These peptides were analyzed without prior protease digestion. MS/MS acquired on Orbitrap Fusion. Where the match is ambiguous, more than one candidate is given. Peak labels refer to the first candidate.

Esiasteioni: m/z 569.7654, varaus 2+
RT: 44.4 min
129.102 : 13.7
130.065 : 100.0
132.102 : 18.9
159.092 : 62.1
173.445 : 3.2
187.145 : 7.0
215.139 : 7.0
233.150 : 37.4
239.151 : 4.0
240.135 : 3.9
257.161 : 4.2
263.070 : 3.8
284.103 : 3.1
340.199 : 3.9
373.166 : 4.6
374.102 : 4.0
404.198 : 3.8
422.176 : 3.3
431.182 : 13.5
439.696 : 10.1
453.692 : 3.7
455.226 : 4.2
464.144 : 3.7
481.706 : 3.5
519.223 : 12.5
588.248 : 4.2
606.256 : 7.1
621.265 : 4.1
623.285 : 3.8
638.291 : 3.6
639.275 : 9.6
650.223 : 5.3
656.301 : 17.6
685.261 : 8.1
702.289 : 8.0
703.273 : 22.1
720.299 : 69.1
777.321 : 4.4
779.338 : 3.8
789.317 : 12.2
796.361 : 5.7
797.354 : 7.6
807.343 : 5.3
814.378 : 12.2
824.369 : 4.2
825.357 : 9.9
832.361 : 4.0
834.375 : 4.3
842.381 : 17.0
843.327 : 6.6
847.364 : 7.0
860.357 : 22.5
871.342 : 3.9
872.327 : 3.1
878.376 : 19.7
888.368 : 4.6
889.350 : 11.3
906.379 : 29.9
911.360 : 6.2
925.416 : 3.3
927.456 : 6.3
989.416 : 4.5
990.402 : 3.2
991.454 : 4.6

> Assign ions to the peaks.
  132.102 y1
  233.150 y2
  257.161 b2
  404.198 b3
  519.223 b4
  606.256 b5
  720.299 b6
  906.379 b7
  453.692 b7^2+
  215.139 y2-H2O
  239.151 b2-H2O
  240.135 b2-NH3
  340.199 b3-CH4SO
  455.226 b4-CH4SO
  588.248 b5-H2O
  656.301 b6-CH4SO
  702.289 b6-H2O
  703.273 b6-NH3
  842.381 b7-CH4SO
  888.368 b7-H2O
  889.350 b7-NH3
  989.416 b8-H2O
  990.402 b8-NH3
  263.070 int. M[Oxidation]D
  464.144 int. M[Oxidation]DSN
  159.092 imm. W

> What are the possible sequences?
KQM[Oxidation]DSNWTL 99%